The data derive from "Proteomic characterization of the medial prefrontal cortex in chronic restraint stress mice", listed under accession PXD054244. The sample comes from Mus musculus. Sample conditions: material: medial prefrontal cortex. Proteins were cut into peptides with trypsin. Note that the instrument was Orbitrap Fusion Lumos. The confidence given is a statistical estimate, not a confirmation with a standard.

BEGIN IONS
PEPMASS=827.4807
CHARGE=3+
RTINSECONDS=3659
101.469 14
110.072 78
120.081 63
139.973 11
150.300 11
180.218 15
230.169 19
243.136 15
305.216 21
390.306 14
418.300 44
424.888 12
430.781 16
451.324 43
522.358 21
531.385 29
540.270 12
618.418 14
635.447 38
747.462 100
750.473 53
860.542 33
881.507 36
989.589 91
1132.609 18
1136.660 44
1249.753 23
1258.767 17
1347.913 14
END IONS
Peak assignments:
| m/z | ion |
|---|---|
| 747.46 | b4 |
| 989.59 | b6 |
| 110.07 | imm. H |
| 120.08 | imm. F |
| 750.47 | y4 |
| 1136.66 | b7 |
| 418.30 | b1 |
| 451.32 | y1 |
| 635.45 | y3 |
| 881.51 | y5 |
| 860.54 | b5 |
| 531.39 | b2 |
| 1249.75 | b8 |
| 305.22 | intact tag |
| 522.36 | y2 |
| 1132.61 | y7 |
| 243.14 | int(EI) |
| 390.31 | a1 |
| 618.42 | b3 |
Peptide: (+304.21)-LLSEIEFLVNHMDLAK(+304.21), 0.99
Modifications: a TMTpro tag on the N-terminus and a TMTpro tag on K16 | Elemental formula: C101[13C]14H188N22[15N]4O31S | Monoisotopic mass: 2479.4006 Da | Matched intensity: 85% | Backbone bonds with an ion: 14 of 15 | Taxon: Mus musculus | Neutral mass: 2479.420 Da | Stretches of unproven order: N10-H11